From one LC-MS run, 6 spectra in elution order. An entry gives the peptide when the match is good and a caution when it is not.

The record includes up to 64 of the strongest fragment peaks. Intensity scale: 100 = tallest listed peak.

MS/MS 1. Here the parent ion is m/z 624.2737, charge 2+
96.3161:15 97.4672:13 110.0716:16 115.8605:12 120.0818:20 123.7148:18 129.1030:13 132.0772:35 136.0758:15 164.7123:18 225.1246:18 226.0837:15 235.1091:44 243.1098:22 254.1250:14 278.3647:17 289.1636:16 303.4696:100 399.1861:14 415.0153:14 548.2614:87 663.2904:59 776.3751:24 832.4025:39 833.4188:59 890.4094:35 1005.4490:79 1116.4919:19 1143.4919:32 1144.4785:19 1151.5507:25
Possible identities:
1. NQDNLDGW[Oxidation]NR (confidence 0.75)
Explained peaks:
96.3161 15 ?
97.4672 13 ?
110.0716 16 ?
115.8605 12 ?
120.0818 20 ?
123.7148 18 ?
129.1030 13 ?
132.0772 35 ?
136.0758 15 ?
164.7123 18 ?
225.1246 18 ?
226.0837 15 b2-NH3
235.1091 44 ?
243.1098 22 b2
254.1250 14 ?
278.3647 17 ?
289.1636 16 y2
303.4696 100 ?
399.1861 14 ?
415.0153 14 ?
548.2614 87 y4
663.2904 59 y5
776.3751 24 y6
832.4025 39 ?
833.4188 59 ?
890.4094 35 y7
1005.4490 79 y8
1116.4919 19 y9-NH3
1143.4919 32 ?
1144.4785 19 ?
1151.5507 25 ?

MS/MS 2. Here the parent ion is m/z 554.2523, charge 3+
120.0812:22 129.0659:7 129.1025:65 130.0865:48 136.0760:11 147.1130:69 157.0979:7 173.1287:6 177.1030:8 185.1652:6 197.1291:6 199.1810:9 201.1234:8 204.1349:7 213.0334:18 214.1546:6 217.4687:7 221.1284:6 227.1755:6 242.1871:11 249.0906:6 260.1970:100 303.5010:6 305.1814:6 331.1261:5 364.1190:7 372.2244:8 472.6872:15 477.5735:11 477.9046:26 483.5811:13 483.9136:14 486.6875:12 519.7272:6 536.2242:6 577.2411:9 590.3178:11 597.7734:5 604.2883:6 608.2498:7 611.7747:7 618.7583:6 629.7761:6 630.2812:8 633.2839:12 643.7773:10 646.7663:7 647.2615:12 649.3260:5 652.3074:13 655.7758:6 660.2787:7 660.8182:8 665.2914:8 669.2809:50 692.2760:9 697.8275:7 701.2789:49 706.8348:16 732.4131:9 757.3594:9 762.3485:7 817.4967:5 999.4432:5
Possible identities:
1. M[Oxidation]TDIITNEVSGADLK and a calcium ion in place of two protons (+37.947 Da), position not fixed by the fragments (confidence 0.40)
Explained peaks:
120.0812 22 ?
129.0659 7 ?
129.1025 65 y1-H2O
130.0865 48 y1-NH3
136.0760 11 ?
147.1130 69 y1
157.0979 7 ?
173.1287 6 ?
177.1030 8 ?
185.1652 6 ?
197.1291 6 ?
199.1810 9 ?
201.1234 8 ?
204.1349 7 ?
213.0334 18 ?
214.1546 6 ?
217.4687 7 ?
221.1284 6 ?
227.1755 6 ?
242.1871 11 y2-H2O
249.0906 6 b2
260.1970 100 y2
303.5010 6 ?
305.1814 6 ?
331.1261 5 internal SGAD
364.1190 7 b3
372.2244 8 ?
472.6872 15 ?
477.5735 11 ?
477.9046 26 ?
483.5811 13 ?
483.9136 14 ?
486.6875 12 ?
519.7272 6 ?
536.2242 6 ?
577.2411 9 ?
590.3178 11 y6
597.7734 5 ?
604.2883 6 ?
608.2498 7 ?
611.7747 7 ?
618.7583 6 ?
629.7761 6 ?
630.2812 8 ?
633.2839 12 ?
643.7773 10 ?
646.7663 7 ?
647.2615 12 ?
649.3260 5 y12++
652.3074 13 ?
655.7758 6 ?
660.2787 7 ?
660.8182 8 ?
665.2914 8 ?
669.2809 50 ?
692.2760 9 ?
697.8275 7 y13-H2O++
701.2789 49 ?
706.8348 16 y13++
732.4131 9 ?
757.3594 9 y14++
762.3485 7 ?
817.4967 5 ?
999.4432 5 ?

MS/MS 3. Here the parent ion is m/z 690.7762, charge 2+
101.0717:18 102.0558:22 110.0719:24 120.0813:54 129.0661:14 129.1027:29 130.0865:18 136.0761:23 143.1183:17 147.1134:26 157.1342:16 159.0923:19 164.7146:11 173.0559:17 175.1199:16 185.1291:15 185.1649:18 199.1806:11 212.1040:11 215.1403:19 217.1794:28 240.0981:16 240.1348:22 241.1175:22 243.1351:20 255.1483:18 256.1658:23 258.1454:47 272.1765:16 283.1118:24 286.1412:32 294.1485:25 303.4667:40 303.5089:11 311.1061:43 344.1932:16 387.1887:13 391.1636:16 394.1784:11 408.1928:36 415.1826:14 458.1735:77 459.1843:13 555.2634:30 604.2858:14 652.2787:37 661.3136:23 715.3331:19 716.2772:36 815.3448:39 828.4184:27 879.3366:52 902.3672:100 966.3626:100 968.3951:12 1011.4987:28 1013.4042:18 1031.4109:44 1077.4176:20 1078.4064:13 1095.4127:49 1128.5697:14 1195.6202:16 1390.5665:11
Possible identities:
1. N[+0.9840]GLESYC[+58.0055]FNM[+15.9949]K (confidence 0.90)
Explained peaks:
101.0717 18 ?
102.0558 22 imm E
110.0719 24 ?
120.0813 54 imm F
129.0661 14 ?
129.1027 29 y1-H2O
130.0865 18 y1-NH3
136.0761 23 imm Y
143.1183 17 ?
147.1134 26 y1
157.1342 16 ?
159.0923 19 ?
164.7146 11 ?
173.0559 17 b2
175.1199 16 ?
185.1291 15 ?
185.1649 18 ?
199.1806 11 ?
212.1040 11 ?
215.1403 19 ?
217.1794 28 ?
240.0981 16 ?
240.1348 22 ?
241.1175 22 ?
243.1351 20 ?
255.1483 18 ?
256.1658 23 ?
258.1454 47 a3
272.1765 16 ?
283.1118 24 ?
286.1412 32 b3
294.1485 25 y2
303.4667 40 ?
303.5089 11 ?
311.1061 43 ?
344.1932 16 y3-CH4SO
387.1887 13 a4
391.1636 16 y3-NH3
394.1784 11 ?
408.1928 36 y3
415.1826 14 b4
458.1735 77 ?
459.1843 13 ?
555.2634 30 y4
604.2858 14 ?
652.2787 37 y5-CH4SO
661.3136 23 ?
715.3331 19 ?
716.2772 36 y5
815.3448 39 y6-CH4SO
828.4184 27 ?
879.3366 52 y6
902.3672 100 y7-CH4SO
966.3626 100 y7
968.3951 12 ?
1011.4987 28 ?
1013.4042 18 ?
1031.4109 44 y8-CH4SO
1077.4176 20 y8-H2O
1078.4064 13 y8-NH3
1095.4127 49 y8
1128.5697 14 ?
1195.6202 16 ?
1390.5665 11 ?

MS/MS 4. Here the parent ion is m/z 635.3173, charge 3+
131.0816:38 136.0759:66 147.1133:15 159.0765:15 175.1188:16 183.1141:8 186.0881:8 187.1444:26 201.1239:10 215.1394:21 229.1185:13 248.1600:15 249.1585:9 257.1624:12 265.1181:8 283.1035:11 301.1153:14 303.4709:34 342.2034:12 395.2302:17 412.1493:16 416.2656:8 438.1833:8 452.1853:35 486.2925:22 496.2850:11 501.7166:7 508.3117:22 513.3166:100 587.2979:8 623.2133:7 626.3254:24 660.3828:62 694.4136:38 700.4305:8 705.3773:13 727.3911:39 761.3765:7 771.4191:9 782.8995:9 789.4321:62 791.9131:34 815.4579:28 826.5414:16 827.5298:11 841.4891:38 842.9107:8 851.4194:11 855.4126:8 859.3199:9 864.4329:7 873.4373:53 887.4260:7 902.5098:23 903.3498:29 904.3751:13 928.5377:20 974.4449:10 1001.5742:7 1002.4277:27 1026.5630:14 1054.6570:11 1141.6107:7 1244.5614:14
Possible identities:
1. SAYESTLEVLEFPQIR plus a sodium ion in place of a proton (+21.982 Da), site not determined (confidence 0.90)
Explained peaks:
131.0816 38 a2
136.0759 66 imm Y
147.1133 15 ?
159.0765 15 b2
175.1188 16 y1
183.1141 8 ?
186.0881 8 ?
187.1444 26 internal TL-CO
201.1239 10 ?
215.1394 21 internal TL
229.1185 13 ?
248.1600 15 ?
249.1585 9 ?
257.1624 12 y4++
265.1181 8 internal LE[Cation:Na]
283.1035 11 ?
301.1153 14 ?
303.4709 34 ?
342.2034 12 internal VLE
395.2302 17 ?
412.1493 16 ?
416.2656 8 y3
438.1833 8 ?
452.1853 35 ?
486.2925 22 ?
496.2850 11 y4-NH3
501.7166 7 ?
508.3117 22 ?
513.3166 100 y4
587.2979 8 ?
623.2133 7 ?
626.3254 24 ?
660.3828 62 y5
694.4136 38 ?
700.4305 8 ?
705.3773 13 ?
727.3911 39 y12++
761.3765 7 ?
771.4191 9 y6-H2O
782.8995 9 y13-H2O++
789.4321 62 y6
791.9131 34 y13++
815.4579 28 ?
826.5414 16 ?
827.5298 11 ?
841.4891 38 ?
842.9107 8 ?
851.4194 11 ?
855.4126 8 ?
859.3199 9 ?
864.4329 7 y14-H2O++
873.4373 53 y14++
887.4260 7 ?
902.5098 23 y7
903.3498 29 ?
904.3751 13 ?
928.5377 20 ?
974.4449 10 a9
1001.5742 7 y8
1002.4277 27 b9
1026.5630 14 ?
1054.6570 11 ?
1141.6107 7 ?
1244.5614 14 b11

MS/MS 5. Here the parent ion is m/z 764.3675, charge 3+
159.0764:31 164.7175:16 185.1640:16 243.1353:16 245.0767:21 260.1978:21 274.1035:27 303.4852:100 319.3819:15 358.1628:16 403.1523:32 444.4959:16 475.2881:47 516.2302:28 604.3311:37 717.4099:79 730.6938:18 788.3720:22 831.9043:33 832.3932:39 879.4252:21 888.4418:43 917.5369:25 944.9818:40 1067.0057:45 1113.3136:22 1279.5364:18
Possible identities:
1. SADELLSFSSGEESLLESQIK plus a sodium ion in place of a proton (+21.982 Da), site not determined (confidence 0.90)
Explained peaks:
159.0764 31 b2
164.7175 16 ?
185.1640 16 ?
243.1353 16 internal EL
245.0767 21 internal DE
260.1978 21 y2
274.1035 27 b3
303.4852 100 ?
319.3819 15 ?
358.1628 16 internal DEL
403.1523 32 b4
444.4959 16 ?
475.2881 47 y4
516.2302 28 b5
604.3311 37 y5
717.4099 79 y6
730.6938 18 ?
788.3720 22 y14++
831.9043 33 y15++
832.3932 39 ?
879.4252 21 y16-H2O++
888.4418 43 y16++
917.5369 25 y8
944.9818 40 y17++
1067.0057 45 y19++
1113.3136 22 ?
1279.5364 18 ?

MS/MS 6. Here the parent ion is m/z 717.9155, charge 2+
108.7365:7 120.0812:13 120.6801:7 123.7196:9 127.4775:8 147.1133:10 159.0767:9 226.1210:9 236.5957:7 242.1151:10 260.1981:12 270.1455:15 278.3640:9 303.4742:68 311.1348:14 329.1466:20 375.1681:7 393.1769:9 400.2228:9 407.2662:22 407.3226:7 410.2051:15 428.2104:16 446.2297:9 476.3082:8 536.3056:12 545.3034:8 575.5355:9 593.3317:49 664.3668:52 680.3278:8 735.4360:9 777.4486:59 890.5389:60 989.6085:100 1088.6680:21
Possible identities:
1. GTTSVVLLAGEFLK (confidence 0.99)
Mods: none | Molecular formula: C66H111N15O20 | Order not shown by the fragments: G1-T2, T3-S4
Explained peaks:
108.7365 7 ?
120.0812 13 imm F
120.6801 7 ?
123.7196 9 ?
127.4775 8 ?
147.1133 10 y1
159.0767 9 b2
226.1210 9 ?
236.5957 7 ?
242.1151 10 b3-H2O
260.1981 12 y2
270.1455 15 ?
278.3640 9 ?
303.4742 68 ?
311.1348 14 ?
329.1466 20 b4-H2O
375.1681 7 ?
393.1769 9 ?
400.2228 9 ?
407.2662 22 y3
407.3226 7 ?
410.2051 15 ?
428.2104 16 b5-H2O
446.2297 9 b5
476.3082 8 ?
536.3056 12 y4
545.3034 8 b6
575.5355 9 ?
593.3317 49 y5
664.3668 52 y6
680.3278 8 ?
735.4360 9 ?
777.4486 59 y7
890.5389 60 y8
989.6085 100 y9
1088.6680 21 y10

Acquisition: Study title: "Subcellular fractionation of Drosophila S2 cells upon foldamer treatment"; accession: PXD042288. Species sampled: Drosophila melanogaster. Recorded for this sample: material: cultured cells; medium: Schneider's Drosophila medium; time: 48 h. Proteolysis: trypsin. Instrument: Q Exactive HF (fragmentation by HCD).